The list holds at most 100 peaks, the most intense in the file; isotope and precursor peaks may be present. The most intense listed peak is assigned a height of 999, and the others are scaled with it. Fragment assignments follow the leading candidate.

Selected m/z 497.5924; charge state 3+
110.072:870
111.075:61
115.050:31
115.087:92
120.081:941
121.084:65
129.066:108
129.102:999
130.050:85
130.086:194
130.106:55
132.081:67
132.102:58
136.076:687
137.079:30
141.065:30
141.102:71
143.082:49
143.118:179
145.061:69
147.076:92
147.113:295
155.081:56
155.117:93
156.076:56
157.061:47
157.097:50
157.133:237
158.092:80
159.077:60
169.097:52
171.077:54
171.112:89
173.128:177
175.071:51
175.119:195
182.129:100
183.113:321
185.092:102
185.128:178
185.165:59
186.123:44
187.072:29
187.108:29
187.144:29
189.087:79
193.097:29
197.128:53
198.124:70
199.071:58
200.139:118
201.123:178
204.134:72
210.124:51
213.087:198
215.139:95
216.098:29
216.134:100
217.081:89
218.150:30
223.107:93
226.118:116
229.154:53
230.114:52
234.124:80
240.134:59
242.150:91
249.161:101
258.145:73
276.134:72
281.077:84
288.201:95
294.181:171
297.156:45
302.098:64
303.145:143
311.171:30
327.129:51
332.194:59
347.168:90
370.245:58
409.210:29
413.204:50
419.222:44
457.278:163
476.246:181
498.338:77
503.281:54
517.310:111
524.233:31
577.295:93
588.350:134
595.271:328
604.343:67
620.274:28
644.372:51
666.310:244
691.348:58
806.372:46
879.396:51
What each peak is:
147.113 → y1 +K
332.194 → y3 +GQ
419.222 → y4 +S
476.246 → y5 +G
577.295 → y6 +T
691.348 → y7 +N
806.372 → y8 +D
370.245 → b3 +KIQ
517.310 → b4 +F
588.350 → b5 +A
129.102 → y1-H2O
130.086 → y1-NH3
258.145 → y2-NH3
230.114 → y5-NH3²⁺
120.081 → imm. F
121.084 → imm. F 13C
130.106 → y1-H2O 13C
Likeliest peptide: KIQFAPDNTGSGQK
Confidence: high, 99%
Molecular formula: C64H103N19O22 | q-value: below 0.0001 | Source protein: Arrestin 3a, retinal (X-arrestin) isoform X1 (arr3a, A0AC58GJK7) | Organism: Danio rerio | Order not shown by the fragments: K1-Q3, G12-Q13

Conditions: The sample was prepared from Danio rerio. Conditions of this sample: material: whole larvae; time: 6 days post fertilization. Protein digestion was performed with trypsin. MS instrument: Q Exactive.